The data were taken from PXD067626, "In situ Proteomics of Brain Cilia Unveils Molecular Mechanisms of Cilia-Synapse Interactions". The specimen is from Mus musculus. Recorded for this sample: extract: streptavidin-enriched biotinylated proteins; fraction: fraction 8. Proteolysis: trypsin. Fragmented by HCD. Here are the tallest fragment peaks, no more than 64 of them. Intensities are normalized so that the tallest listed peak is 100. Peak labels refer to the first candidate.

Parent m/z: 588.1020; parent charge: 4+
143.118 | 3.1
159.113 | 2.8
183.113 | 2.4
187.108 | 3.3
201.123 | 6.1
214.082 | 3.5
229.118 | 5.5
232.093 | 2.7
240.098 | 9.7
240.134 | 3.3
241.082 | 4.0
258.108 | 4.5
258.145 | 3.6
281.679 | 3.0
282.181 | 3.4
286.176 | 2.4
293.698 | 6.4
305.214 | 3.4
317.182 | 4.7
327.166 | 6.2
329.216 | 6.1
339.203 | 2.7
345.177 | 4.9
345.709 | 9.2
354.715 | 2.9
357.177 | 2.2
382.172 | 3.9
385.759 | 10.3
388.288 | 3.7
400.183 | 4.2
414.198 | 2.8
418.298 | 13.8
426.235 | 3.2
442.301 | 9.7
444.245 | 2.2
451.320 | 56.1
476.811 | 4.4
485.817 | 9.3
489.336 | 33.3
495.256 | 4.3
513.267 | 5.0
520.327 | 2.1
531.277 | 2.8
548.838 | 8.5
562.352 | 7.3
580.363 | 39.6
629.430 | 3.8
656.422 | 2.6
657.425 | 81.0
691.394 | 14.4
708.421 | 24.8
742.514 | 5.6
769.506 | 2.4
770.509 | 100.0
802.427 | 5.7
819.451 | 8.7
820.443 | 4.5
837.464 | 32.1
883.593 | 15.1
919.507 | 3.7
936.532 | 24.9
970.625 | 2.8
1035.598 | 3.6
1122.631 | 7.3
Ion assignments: b5 (770.509), b4 (657.425), y1 (451.320), y2 (580.363), b2 (489.336), y4 (837.464), y5 (936.532), y3 (708.421), b6 (883.593), y3-NH3 (691.394), b1 (418.298), internal EQ-H2O (240.098), y3-H2O++ (345.709), y4-H2O (819.451), y2-H2O (562.352), y7 (1122.631), internal IS (201.123), a5 (742.514), internal VE (229.118), internal ISSG (345.177), y4-NH3 (820.443), internal EQ (258.108), a4 (629.430), y5-NH3 (919.507), internal SGI (258.145), y6 (1035.598), internal SSG-H2O (214.082), internal PAL (282.181), intact tag (305.214), internal SV (187.108), internal APA (240.134), y2-H2O++ (281.679), y3++ (354.715), internal SV-CO (159.113), b7 (970.625), internal SSG (232.093), internal SVV (286.176), internal IS-H2O (183.113), internal VEQ (357.177)
Proposed sequence: (tmtpro)-IAPALISSGISVVEQEK(tmtpro)
Certainty: 99%
Close rivals: none
Mods: a TMTpro tag on the N-terminus and a TMTpro tag on K17
Chemical formula: C93[13C]14H183N21[15N]4O32
Error: -1.0 ppm
Explained intensity: 82%
Bond coverage: 13 of 16
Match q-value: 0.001
Protein: Gamma-enolase (Eno2, P17183)
Precursor neutral mass: 2348.379 Da
Order not fixed by the main ion series: P3-A4, S8-I10